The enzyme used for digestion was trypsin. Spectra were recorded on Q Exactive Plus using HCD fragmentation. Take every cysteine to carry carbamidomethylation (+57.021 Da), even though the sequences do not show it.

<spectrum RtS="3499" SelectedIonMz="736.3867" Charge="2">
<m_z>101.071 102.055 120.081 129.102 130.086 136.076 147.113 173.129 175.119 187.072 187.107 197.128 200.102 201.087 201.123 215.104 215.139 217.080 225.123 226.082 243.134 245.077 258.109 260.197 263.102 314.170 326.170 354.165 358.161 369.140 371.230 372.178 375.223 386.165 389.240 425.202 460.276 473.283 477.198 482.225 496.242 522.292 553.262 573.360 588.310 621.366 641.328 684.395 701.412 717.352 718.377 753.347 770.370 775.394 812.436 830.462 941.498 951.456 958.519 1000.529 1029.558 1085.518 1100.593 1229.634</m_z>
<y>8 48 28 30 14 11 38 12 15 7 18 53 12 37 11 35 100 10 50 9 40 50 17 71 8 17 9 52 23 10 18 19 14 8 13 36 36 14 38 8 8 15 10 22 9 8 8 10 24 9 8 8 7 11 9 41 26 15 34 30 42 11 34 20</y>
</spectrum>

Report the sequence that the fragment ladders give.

Precursor neutral mass is 1470.759 Da (m/z 736.3867, charge state 2+).

The y series is read from the C-terminus and starts from water plus a proton (19.018):
y1 147.113: +128.095 = K
y2 260.197: +113.084 = L/I
y3 389.240: +129.043 = E
y4 460.276: +71.036 = A
y5 573.360: +113.084 = L/I
y6 701.412: +128.052 = Q
y7 830.462: +129.050 = E
y8 958.519: +128.057 = Q
y9 1029.558: +71.039 = A
y10 1100.593: +71.035 = A
y11 1229.634: +129.041 = E
Step from the last y ion to MH+: 242.13 = possibly E + L/I, or K + N (order not shown)

b-ion ladder, read starting at the N-terminus, from a single proton (1.007):
b2 243.134: +242.127 = possibly E + L/I, or K + N (order not shown)
b3 372.178: +129.044 = E

These singly charged ions give only part of the sequence: <242.127>EAAQEQLAELK. I and L are not distinguished.

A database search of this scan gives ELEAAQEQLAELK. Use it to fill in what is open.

The gap of 242.127 is EL, calculated 242.127.
The whole peptide comes to 1470.757 Da, against 1470.759 measured.

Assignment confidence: high, 99%
Ions assigned:
215.139  a2+
260.197  y2+
354.165  b3-H2O+
225.123  b2-H2O+
102.055  a1+
1029.558  y9+
830.462  y7+
243.134  b2+
147.113  y1+
201.087  int(EA)
425.202  b4-H2O+
460.276  y4+
958.519  y8+
1100.593  y10+
129.102  y1-H2O+
941.498  y8-NH3+
701.412  y6+
573.360  y5+
1229.634  y11+
372.178  b3+
371.230  y3-H2O+
314.170  int(LEA)
258.109  int(QE)
130.086  y1-NH3+
389.240  y3+
200.102  int(AQ)
684.395  y6-NH3+
386.165  int(QEQ)
101.071  imm(Q)
496.242  b5-H2O+
753.347  b7-H2O+